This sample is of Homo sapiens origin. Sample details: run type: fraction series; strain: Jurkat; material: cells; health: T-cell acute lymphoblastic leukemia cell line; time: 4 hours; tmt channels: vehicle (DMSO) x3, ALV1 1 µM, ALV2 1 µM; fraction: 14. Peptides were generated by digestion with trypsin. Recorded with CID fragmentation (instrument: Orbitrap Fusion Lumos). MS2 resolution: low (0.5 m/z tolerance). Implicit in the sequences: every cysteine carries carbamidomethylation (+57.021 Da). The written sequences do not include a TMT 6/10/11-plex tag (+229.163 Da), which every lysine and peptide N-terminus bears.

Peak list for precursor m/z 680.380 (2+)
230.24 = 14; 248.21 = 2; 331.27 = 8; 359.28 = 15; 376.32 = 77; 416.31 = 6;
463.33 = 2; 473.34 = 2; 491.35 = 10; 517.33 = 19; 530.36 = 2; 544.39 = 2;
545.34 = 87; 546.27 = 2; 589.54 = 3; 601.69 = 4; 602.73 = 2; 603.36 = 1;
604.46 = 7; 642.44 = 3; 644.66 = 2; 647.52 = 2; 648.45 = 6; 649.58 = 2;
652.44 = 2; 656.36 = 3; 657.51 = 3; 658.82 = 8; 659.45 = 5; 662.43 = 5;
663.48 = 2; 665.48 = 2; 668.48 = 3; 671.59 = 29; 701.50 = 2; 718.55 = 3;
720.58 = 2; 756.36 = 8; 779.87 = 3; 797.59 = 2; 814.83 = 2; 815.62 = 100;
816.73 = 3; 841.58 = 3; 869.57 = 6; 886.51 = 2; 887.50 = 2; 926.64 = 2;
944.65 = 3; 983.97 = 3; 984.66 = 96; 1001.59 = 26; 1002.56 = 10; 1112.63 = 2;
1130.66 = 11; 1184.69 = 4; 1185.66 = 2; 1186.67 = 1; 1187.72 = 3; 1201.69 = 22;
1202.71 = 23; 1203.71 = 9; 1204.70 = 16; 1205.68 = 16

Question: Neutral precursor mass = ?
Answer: The value is 1358.745 Da, the product of (m/z − 1.00728) and 2.

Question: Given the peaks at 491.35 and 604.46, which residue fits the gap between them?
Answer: The residue mass of leucine or isoleucine (L/I) is 113.08, which matches the gap of 113.11.

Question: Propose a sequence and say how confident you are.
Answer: EGEPNLDK [99%]

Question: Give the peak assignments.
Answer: 376.32 y1 +K | 491.35 y2 +D | 604.46 y3 +L | 718.55 y4 +N | 815.62 y5 +P | 944.65 y6 +E | 1001.59 y7 +G | 359.28 b1 +E | 416.31 b2 +G | 545.34 b3 +E | 642.44 b4 +P | 756.36 b5 +N | 869.57 b6 +L | 984.66 b7 +D | 926.64 y6-H2O | 331.27 a1 | 517.33 a3 | 841.58 a6 | 671.59 p-H2O^2 | 546.27 b3 isotope | 816.73 y5 isotope | 1002.56 y7 isotope